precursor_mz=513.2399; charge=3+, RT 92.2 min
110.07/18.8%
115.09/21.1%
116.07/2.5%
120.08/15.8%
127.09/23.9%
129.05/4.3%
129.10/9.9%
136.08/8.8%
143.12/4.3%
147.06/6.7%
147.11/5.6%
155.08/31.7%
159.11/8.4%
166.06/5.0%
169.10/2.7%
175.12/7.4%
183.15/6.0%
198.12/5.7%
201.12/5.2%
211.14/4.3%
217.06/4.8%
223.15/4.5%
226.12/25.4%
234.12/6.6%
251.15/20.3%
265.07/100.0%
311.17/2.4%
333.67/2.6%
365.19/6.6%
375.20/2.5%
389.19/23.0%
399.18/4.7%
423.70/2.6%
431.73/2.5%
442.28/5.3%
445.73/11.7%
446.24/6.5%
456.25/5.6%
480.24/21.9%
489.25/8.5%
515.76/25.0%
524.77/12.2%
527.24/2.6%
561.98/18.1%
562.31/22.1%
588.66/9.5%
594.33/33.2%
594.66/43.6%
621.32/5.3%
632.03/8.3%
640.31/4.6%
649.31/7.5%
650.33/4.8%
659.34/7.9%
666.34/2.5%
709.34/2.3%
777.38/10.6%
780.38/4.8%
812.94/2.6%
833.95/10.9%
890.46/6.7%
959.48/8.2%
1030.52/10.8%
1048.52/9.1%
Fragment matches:
265.07: y2
251.15: b2
365.19: b3
649.31: b5
777.38: b6
389.19: b6^2+
890.46: b7
445.73: b7^2+
489.25: b8^2+
1048.52: b9
524.77: b9^2+
959.48: b8-H2O
480.24: b8-H2O^2+
1030.52: b9-H2O
515.76: b9-H2O^2+
223.15: a2
621.32: a5
169.10: AP internal
198.12: PQ-CO internal
201.12: LS internal
226.12: PQ internal
399.18: HNF internal
527.24: NFHQ internal
110.07: imm. H
120.08: imm. F
Shortlist:
- LHNFHQLSAPQPC(mmts), confident
Mods: methylthio (MMTS) blocking on C13; Elemental formula: C67H100N20O18S2; Monoisotopic mass: 1536.6966 Da; Error: +0.8 ppm; Intensity explained: 50%; Taxon: Homo sapiens; Observed mass: 1536.698 Da; Specificity: one end was not made by the enzyme; Residues whose order the peaks leave open: L1-H2, F4-H5, P10-Q11, P12-C13

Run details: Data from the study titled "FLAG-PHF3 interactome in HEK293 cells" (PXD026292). Sample: Homo sapiens. Sample conditions: strain: HEK293T; material: cells (anti-FLAG immunoprecipitate); treatment: empty vector control; time: 48 h after transfection; extract: glycine eluate, trypsin digest. The digesting enzyme was trypsin. MS2 spectra: HCD, acquired on Q Exactive.